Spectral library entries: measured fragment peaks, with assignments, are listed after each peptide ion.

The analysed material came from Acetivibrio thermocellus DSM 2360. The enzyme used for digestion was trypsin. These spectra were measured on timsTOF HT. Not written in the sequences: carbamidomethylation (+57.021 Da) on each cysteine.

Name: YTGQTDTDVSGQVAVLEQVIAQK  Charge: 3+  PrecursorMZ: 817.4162
```text
243.136[9] (int. LE)
265.085[7]
273.122[20]
275.173[15] (y2)
285.150[7]
346.209[55] (y3)
349.149[14]
412.255[7] (int. QVIA)
450.201[9] (b4)
459.291[31] (y4)
464.781[11] (y8^2)
465.279[11] (y8^2 M+1)
470.266[15]
491.210[9]
514.312[9] (y9^2)
525.720[9]
534.725[10]
535.732[12]
541.289[17]
542.278[20]
542.283[18]
551.240[14] (b5)
554.730[7]
558.363[32] (y5)
562.743[10]
569.322[9]
571.751[14]
583.341[11]
627.268[48]
640.371[7]
676.801[66]
686.418[46] (y6)
712.320[54]
727.409[7]
739.434[8]
749.310[8] (b7-H2O)
752.854[11]
753.452[8]
761.858[31]
767.318[15] (b7)
777.906[7]
798.440[10] (y7-NH3)
804.319[7]
815.459[96] (y7)
819.401[13]
820.359[8]
864.335[9] (b8-H2O)
882.338[24] (b8)
882.915[13]
883.357[7]
911.513[10] (y8-NH3)
928.546[100] (y8)
963.405[14] (b9-H2O)
981.415[39] (b9)
996.486[11]
996.991[20]
997.979[11]
1027.611[51] (y9)
1081.624[11] (y10-NH3)
1098.650[41] (y10)
1197.721[9] (y11)
1253.511[18] (b12)
1254.528[21]
1352.592[8] (b13)
```
ID confidence: secure

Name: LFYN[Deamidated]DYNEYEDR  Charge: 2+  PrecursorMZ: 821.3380
```text
233.165[23] (a2)
246.157[7]
260.125[10]
261.159[27] (b2)
283.144[7]
288.135[8]
290.145[6] (y2)
315.169[6]
325.151[11]
343.161[54]
345.157[6]
361.172[17]
375.199[16]
394.124[12] (int. YN[Deamidated]D)
419.190[14] (y3)
424.222[14] (b3)
446.235[8]
493.214[6]
501.246[10]
502.229[7]
503.256[27]
511.228[15]
519.255[18]
529.240[38]
547.249[19]
560.279[100]
582.250[20] (y4)
588.311[6]
589.264[6]
598.261[15]
616.274[18]
634.280[18]
640.802[15]
654.280[7] (b5)
655.284[11]
659.346[52]
673.291[9]
682.756[7]
691.261[96] (y10^2)
691.327[10]
708.329[8]
711.292[12] (y5)
733.345[7]
741.852[12]
742.350[18]
764.797[19] (y11^2)
801.349[6]
802.875[10]
803.375[14]
811.881[20]
812.822[10] (prec-NH3^2)
819.361[14]
825.337[16] (y6)
950.469[17]
982.425[10]
988.399[25] (y7)
1007.488[50]
1063.479[7]
1081.491[9]
1094.520[64]
1103.429[9] (y8)
1218.455[38] (y9)
1280.601[19]
1381.517[24] (y10)
```
ID confidence: secure